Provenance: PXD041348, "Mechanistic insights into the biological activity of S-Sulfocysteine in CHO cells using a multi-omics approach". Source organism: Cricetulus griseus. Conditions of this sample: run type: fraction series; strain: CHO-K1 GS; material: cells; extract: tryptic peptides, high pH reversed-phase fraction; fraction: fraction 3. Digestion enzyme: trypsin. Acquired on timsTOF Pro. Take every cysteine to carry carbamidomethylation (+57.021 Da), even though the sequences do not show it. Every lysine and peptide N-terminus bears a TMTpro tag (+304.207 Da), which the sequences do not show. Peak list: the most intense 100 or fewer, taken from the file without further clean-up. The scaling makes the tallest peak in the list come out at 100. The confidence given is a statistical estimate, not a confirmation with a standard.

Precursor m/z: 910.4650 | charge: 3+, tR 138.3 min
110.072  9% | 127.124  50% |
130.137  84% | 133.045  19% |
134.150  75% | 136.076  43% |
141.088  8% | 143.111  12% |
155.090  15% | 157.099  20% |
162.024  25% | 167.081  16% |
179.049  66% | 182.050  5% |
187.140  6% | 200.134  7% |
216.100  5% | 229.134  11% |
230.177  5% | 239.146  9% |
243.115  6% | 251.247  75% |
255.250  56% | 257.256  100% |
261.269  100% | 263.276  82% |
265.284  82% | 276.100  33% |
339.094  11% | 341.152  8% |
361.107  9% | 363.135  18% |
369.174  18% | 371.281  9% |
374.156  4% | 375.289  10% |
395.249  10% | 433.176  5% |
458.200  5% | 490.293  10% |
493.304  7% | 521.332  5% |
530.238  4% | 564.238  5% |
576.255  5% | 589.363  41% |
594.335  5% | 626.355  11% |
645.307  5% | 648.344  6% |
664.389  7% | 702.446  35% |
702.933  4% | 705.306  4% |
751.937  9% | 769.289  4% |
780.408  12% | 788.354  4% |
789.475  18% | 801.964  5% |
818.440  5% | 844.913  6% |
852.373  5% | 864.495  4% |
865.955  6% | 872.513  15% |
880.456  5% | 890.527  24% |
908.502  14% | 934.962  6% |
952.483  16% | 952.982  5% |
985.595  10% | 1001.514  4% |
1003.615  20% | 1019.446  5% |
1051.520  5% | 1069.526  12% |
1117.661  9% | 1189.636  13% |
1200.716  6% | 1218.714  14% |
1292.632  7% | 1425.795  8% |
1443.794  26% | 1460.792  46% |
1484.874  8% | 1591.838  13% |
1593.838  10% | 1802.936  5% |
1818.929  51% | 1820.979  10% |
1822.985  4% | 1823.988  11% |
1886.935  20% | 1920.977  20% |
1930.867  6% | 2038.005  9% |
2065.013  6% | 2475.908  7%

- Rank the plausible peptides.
  GQVLSTINTNQMNNTYAVISPC
Confidence: 0.90
Could also be: -

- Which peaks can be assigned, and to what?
  127.124 tag reporter, 130.137 tag reporter, 134.150 tag reporter, 136.076 imm Y, 179.049 y1, 276.100 y2, 363.135 y3, 458.200 y4-H2O, 490.293 b2, 589.363 b3, 702.446 b4, 789.475 b5, 872.513 b6-H2O, 890.527 b6, 985.595 b7-H2O, 1003.615 b7, 1117.661 b8, 1218.714 b9, 1443.794 b11-NH3, 1460.792 b11, 1591.838 b12, 1802.936 b14-NH3, 1920.977 b15

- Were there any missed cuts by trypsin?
  None were missed.

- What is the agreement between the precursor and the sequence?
  With a calculated m/z of 910.4568, the error comes to +9.0 ppm.

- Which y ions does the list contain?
  y1, y2 and y3.